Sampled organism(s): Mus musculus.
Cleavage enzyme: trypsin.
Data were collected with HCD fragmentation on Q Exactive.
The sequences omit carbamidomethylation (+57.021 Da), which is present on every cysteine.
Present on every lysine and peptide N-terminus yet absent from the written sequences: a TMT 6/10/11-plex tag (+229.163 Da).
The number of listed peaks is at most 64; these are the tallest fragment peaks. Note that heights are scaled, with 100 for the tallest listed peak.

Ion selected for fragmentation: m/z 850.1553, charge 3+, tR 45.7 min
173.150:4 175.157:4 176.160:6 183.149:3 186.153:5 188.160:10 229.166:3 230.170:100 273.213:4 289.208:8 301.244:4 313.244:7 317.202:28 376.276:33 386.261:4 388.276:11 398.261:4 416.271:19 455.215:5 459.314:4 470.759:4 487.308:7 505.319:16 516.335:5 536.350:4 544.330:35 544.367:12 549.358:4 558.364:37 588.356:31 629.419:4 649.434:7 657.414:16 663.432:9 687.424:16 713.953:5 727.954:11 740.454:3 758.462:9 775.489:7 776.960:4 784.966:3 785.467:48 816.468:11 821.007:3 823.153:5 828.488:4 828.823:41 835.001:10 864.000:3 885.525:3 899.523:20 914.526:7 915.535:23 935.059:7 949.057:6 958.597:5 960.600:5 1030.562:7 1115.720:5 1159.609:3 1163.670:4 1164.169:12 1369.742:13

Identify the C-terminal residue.
Residue: lysine (K).

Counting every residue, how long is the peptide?
Residue count: 16.

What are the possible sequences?
1. SVQITKPLEDVEVM[Oxidation]EK [high, 99%]

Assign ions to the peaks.
* 376.276 = y1
* 505.319 = y2
* 317.202 = b1
* 416.271 = b2
* 544.330 = b3
* 657.414 = b4
* 758.462 = b5
* 1115.720 = b6
* 558.364 = b6²⁺
* 663.432 = b8²⁺
* 727.954 = b9²⁺
* 785.467 = b10²⁺
* 835.001 = b11²⁺
* 899.523 = b12²⁺
* 949.057 = b13²⁺
* 487.308 = y2-H2O
* 588.356 = y3-CH4SO
* 687.424 = y4-CH4SO
* 816.468 = y5-CH4SO
* 915.535 = y6-CH4SO
* 1030.562 = y7-CH4SO
* 1159.609 = y8-CH4SO
* 1369.742 = y10-CH4SO
* 398.261 = b2-H2O
* 740.454 = b5-H2O
* 549.358 = b6-H2O²⁺
* 776.960 = b10-NH3²⁺
* 289.208 = a1
* 388.276 = a2
* 516.335 = a3
* 629.419 = a4
* 828.823 = precursor-CH4SO³⁺
* 455.215 = internal PLED
* 459.314 = internal TK
* 230.170 = tag ion

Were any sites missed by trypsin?
None.